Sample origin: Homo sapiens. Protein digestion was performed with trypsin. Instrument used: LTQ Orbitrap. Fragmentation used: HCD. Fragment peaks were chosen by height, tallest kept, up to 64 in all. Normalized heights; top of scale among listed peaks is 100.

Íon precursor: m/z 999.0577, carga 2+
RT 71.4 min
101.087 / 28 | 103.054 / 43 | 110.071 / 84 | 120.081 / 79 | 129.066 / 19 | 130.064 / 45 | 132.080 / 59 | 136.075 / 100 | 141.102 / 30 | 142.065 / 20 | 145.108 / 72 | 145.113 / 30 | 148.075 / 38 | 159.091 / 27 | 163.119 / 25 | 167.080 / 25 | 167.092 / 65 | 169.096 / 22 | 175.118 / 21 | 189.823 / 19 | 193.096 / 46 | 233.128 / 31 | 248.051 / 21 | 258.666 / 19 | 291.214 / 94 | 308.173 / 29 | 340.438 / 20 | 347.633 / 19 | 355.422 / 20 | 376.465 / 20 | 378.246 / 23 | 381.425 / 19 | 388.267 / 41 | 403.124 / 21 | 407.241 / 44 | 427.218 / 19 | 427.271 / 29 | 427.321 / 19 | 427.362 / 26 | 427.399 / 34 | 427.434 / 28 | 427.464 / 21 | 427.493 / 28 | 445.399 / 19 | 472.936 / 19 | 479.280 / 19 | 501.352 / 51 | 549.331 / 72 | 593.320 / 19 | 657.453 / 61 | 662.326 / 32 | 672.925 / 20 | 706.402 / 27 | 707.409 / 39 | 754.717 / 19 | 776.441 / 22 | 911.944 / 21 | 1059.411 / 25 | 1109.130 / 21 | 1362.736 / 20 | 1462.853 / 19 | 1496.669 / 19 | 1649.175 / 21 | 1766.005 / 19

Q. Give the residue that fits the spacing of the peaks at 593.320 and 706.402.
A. Gap 113.082: leucine or isoleucine (L/I), residue mass 113.084.

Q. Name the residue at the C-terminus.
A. Lysine (K).

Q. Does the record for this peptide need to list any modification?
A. Yes; an iTRAQ 4-plex tag on the N-terminus and an iTRAQ 4-plex tag on K13.

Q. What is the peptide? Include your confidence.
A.
  (+144.10)-YVWLVYEQDRPLK(+144.10): 99%

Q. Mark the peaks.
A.
136.075: Y immonium
145.108: intact tag
159.091: W immonium
291.214: y1+
308.173: b1+
407.241: b2+
501.352: y3+
593.320: b3+
657.453: y4+
706.402: b4+

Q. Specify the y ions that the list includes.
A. y1, y3 and y4.

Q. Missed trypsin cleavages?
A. There are none.

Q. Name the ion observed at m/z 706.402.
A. m/z 706.402 corresponds to b4+, i.e. the first 4 residues (YVWL), charge 1+.